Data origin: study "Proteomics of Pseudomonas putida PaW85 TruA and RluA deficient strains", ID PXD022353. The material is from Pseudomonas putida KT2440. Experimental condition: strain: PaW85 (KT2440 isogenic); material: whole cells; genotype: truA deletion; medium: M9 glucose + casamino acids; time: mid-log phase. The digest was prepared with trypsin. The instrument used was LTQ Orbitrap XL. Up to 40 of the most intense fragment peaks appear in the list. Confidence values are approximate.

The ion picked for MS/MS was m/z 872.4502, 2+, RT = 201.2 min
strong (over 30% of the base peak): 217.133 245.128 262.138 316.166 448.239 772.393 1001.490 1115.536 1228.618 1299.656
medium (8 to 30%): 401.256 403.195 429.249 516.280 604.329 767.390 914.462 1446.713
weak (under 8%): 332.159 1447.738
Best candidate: ISPFALNSFYGVSVDK (confidence 99%)
Elemental formula: C82H122N18O24 | Calculated monoisotopic mass: 1742.8879 Da | Share of listed intensity explained: 98% | Backbone bonds with an ion: 11 of 15 | Protein match: Dipeptide ABC transporter-periplasmic binding protein (dppA-III, Q88PG5) | Protein positions: 526-541 | Protein's organism: Pseudomonas putida
Annotation:
mz,ion
217.133,PF-CO internal
245.128,PF internal
262.138,y2
316.166,PFA internal
332.159,SPF internal
403.195,SPFA internal
429.249,PFAL internal
448.239,y4
516.280,b5
604.329,y6
767.390,y7
772.393,y14(2+)
914.462,y8
1001.490,y9
1115.536,y10
1228.618,y11
1299.656,y12
1446.713,y13